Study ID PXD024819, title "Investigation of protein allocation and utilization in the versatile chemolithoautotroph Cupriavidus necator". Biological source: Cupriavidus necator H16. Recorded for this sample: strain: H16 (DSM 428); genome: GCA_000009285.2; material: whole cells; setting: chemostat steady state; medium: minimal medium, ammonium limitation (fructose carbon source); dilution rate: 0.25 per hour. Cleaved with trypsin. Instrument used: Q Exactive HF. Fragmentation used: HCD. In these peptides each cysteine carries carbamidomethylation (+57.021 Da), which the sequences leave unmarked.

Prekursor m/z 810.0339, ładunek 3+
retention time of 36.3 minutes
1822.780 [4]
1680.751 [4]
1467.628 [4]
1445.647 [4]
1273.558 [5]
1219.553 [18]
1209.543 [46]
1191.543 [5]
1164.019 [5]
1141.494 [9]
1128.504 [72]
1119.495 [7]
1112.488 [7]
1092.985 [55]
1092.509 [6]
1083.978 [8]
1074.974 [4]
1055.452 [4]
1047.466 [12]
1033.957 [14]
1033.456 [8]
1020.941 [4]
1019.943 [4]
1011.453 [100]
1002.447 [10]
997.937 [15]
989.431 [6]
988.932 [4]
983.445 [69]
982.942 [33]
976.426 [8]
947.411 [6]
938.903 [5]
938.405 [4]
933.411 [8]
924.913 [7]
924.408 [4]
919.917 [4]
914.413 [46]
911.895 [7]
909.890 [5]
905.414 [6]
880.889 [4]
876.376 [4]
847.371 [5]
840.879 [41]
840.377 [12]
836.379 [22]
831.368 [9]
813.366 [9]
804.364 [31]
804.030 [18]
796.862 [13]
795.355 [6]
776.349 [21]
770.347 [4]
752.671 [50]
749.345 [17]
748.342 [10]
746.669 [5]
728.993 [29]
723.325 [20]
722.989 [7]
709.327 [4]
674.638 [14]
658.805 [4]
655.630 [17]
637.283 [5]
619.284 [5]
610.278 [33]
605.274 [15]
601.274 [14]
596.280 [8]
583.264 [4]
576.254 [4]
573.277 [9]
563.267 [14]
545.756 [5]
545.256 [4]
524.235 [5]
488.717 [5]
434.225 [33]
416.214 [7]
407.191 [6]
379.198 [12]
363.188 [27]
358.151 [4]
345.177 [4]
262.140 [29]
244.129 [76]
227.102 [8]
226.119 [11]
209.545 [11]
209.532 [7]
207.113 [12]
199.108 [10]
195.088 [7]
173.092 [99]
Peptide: TAAYGHFGREEPEFSWEATDK (prob. 99%)
PTMs: none | Chemical formula: C109H150N28O36 | Precursor error: +1.3 ppm | Bond coverage: 19 of 20 | Protein: S-adenosylmethionine synthase (metK, Q0KF39) | Location: 357-377 | Organism: Cupriavidus necator | Measured neutral mass: 2427.080 Da | Stretches of unproven order: G8-R9
Annotated peaks: y17++ = 1011.453, b2 = 173.092, b3 = 244.129, y19++ = 1128.504, y8 = 983.445, y18++ = 1092.985, y19+++ = 752.671, y15++ = 914.413, y10 = 1209.543, y14++ = 840.879, y16++ = 982.942, y4 = 434.225, b11++ = 610.278, prec-NH3+++ = 804.364, y18+++ = 728.993, y2 = 262.140, y3 = 363.188, y7 = 836.379, y20+++ = 776.349, b13++ = 723.325, prec-H2O+++ = 804.030, b11 = 1219.553, y6 = 749.345, b17++ = 997.937, y10++ = 605.274, y5 = 563.267, b6 = 601.274, b18++ isotope = 1033.957, b14++ = 796.862, a4 = 379.198, b15++ = 840.377, b3-H2O = 226.119, y17-H2O++ = 1002.447, int(EP-CO) = 199.108, b7 = 748.342, b20++ = 1141.494, a6 = 573.277, b15-H2O++ = 831.368, b19++ = 1083.978, b18++ = 1033.456, b16++ = 933.411, int(EP) = 227.102, b16-H2O++ isotope = 924.913, int(GH) = 195.088, y4-H2O = 416.214, y19-H2O++ = 1119.495, y9 = 1112.488, y15-H2O++ = 905.414, b4 = 407.191, b17-NH3++ = 989.431, y20++ = 1164.019, b10++ = 545.756, y14 = 1680.751, int(YGH) = 358.151, b16-H2O++ = 924.408, b12++ = 658.805, y5-H2O = 545.256, b13 = 1445.647, b19-H2O++ = 1074.974, b6-H2O = 583.264, y12 = 1467.628, y3-H2O = 345.177, b17-H2O++ = 988.932